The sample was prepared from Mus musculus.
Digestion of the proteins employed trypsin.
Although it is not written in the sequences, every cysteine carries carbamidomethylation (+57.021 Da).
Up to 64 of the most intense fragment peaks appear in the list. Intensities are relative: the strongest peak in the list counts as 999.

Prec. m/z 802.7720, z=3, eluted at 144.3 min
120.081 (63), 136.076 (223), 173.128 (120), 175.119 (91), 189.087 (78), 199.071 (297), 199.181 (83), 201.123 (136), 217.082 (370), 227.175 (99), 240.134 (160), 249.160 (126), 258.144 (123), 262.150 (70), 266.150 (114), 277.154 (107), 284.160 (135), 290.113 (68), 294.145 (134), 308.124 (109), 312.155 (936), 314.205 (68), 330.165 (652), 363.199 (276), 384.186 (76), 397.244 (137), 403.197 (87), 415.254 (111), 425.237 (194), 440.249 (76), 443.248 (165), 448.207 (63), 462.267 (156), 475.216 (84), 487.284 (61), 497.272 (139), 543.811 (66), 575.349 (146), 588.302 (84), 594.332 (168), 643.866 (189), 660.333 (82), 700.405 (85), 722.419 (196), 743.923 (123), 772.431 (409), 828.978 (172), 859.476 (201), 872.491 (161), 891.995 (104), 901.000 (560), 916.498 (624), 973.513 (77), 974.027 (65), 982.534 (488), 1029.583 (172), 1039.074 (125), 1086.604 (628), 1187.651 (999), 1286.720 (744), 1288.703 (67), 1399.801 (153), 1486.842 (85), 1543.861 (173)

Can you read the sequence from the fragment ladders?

With a charge of 3+, the precursor at m/z 802.7720 amounts to 2405.294 Da as a neutral molecule.

The y ladder begins at 19.018 (water plus a proton) and is read from the C-terminus:
y1 175.119: +156.101 = R
y2 262.150: +87.031 = S
y3 363.199: +101.049 = T
y4 462.267: +99.068 = V
y5 575.349: +113.082 = L/I
y6 722.419: +147.070 = F
y7 859.476: +137.057 = H
y8 916.498: +57.022 = G
y9 1029.583: +113.085 = L/I
y10 1086.604: +57.021 = G
y11 1187.651: +101.047 = T
y12 1286.720: +99.069 = V
y13 1399.801: +113.081 = L/I
y14 1486.842: +87.041 = S
y15 1543.861: +57.019 = G
How far from the last y ion to MH+? 862.44 = residues left unassigned

From the N-terminus, the b series, with one proton (1.007) as its origin:
b2 217.082: +216.075 = tentatively D + T, or E + S, order unknown
b3 330.165: +113.083 = L/I
b4 443.248: +113.083 = L/I

Joining the ladders at b 443.248 and y 1543.861: 420.20 = residues left unassigned

Result: [216.075]LL[420.20]GSLVTGLGHFLVTSR, incomplete where a mass is shown. L is written for L/I.

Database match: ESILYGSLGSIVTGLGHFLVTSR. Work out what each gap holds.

216.075 Da is ES, whose residues add up to 216.075.
420.20 Da is YGSL, whose residues add up to 420.201.
Whole peptide: calculated 2405.295 Da, measured 2405.294.

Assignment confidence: confident
What each peak is:
  120.081 imm(F)
  136.076 imm(Y)
  173.128 internal SI-28
  175.119 y1
  189.087 a2
  199.071 b2-18
  199.181 internal IL-28
  201.123 internal SI
  217.082 b2
  227.175 internal IL
  240.134 internal GSL-18
  249.160 internal LY-28
  258.144 internal GSL
  262.150 y2
  277.154 internal LY
  290.113 internal YGS-18
  308.124 internal YGS
  312.155 b3-18
  314.205 internal SIL
  330.165 b3
  363.199 y3
  415.254 a4
  425.237 b4-18
  443.248 b4
  462.267 y4
  543.811 y10^2+
  575.349 y5
  588.302 b5-18
  594.332 y11^2+
  643.866 y12^2+
  700.405 y13^2+
  722.419 y6
  743.923 y14^2+
  772.431 y15^2+
  828.978 y16^2+
  859.476 y7
  872.491 y17^2+
  891.995 y18-18^2+
  901.000 y18^2+
  916.498 y8
  974.027 y19-17^2+
  982.534 y19^2+
  1029.583 y9
  1039.074 y20^2+
  1086.604 y10
  1187.651 y11
  1286.720 y12
  1399.801 y13
  1486.842 y14
  1543.861 y15